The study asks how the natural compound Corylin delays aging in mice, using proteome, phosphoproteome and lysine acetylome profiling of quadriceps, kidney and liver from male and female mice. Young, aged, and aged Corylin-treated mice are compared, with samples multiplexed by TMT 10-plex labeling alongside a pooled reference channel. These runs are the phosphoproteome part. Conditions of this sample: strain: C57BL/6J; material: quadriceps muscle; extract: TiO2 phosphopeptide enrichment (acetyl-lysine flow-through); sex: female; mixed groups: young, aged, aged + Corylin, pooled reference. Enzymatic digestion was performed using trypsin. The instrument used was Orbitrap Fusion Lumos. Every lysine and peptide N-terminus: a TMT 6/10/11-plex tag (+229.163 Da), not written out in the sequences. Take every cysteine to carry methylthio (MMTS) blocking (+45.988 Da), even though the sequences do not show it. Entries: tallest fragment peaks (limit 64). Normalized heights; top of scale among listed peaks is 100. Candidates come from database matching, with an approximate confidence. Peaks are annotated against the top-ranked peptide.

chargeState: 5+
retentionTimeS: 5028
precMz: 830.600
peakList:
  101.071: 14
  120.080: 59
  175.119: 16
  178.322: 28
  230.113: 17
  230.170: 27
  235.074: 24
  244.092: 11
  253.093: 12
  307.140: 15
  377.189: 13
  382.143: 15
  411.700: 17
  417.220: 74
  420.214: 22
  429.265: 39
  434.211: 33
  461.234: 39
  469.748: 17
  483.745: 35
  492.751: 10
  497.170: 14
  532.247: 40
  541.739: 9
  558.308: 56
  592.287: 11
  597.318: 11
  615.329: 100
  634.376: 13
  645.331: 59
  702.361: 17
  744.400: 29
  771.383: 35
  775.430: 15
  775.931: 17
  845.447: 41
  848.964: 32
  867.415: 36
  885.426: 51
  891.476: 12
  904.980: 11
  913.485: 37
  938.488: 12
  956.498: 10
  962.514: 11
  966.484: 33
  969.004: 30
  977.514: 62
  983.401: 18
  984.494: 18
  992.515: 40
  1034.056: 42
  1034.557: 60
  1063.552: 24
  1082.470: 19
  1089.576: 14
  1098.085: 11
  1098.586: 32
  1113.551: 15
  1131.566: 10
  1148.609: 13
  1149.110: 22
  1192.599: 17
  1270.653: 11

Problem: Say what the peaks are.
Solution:
y1+ +R: 175.119
y3+ +QN: 417.220
y4+ +D: 532.247
y5+ +I: 645.331
y6+ +V: 744.400
y7+ +T: 845.447
y8+ +F: 992.515
y9+ +A: 1063.552
y10+ +E: 1192.599
y11++ +K: 775.430
y12++ +F: 848.964
y13++ +E: 913.485
y14++ +Q: 977.514
y15++ +I: 1034.056
y16++ +Q: 1098.085
y17++ +T: 1148.609
b3+ +AGA: 429.265
b4+ +E: 558.308
b5+ +G: 615.329
b6+ +S: 702.361
b8+ +S(+79.97)N: 983.401
b9+ +V: 1082.470
y13-NH3++: 904.980
y14-NH3++: 969.004
y16-NH3++: 1089.576
b5-H2O+: 597.318
b7-H3PO4+: 771.383
b8-H3PO4+: 885.426
b9-H3PO4+: 984.494
b10-H3PO4+: 1131.566
internal QT: 230.113
internal SM(+15.99): 235.074
internal DQ: 244.092
internal FSM(+15.99): 382.143
internal SM(+15.99)FD: 497.170
internal EFK: 634.376
imm(Q): 101.071
imm(F): 120.080
cleaved tag: 230.170
y11++ 13C: 775.931
y15++ 13C: 1034.557
y17++ 13C: 1149.110

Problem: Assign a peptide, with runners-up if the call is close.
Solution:
1. AGAEGSS(+79.97)NVFSM(+15.99)FDQTQIQEFKEAFTVIDQNR, 0.90
2. AGAEGS(+79.97)SNVFSM(+15.99)FDQTQIQEFKEAFTVIDQNR, 0.05